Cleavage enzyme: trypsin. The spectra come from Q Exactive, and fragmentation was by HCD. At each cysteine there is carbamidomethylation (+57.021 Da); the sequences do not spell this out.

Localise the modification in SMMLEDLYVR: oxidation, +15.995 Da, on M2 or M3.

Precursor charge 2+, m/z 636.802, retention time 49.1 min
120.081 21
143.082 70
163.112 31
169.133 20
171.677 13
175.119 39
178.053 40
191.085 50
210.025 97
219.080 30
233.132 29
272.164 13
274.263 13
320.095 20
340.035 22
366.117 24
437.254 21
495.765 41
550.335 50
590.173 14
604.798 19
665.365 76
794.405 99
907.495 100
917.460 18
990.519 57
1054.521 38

The modification sits at M3, so the peptide is SMM[+15.9949]LEDLYVR. There is a fit between b2 at 219.080 and y8 at 1054.521 and M3, and none between b2 at 219.080 and y8 at 1054.521 and M2.

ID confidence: 99%
Peak identities:
175.119,y1
191.085,a2
219.080,b2
366.117,b3
437.254,y3
550.335,y4
665.365,y5
794.405,y6
907.495,y7
1054.521,y8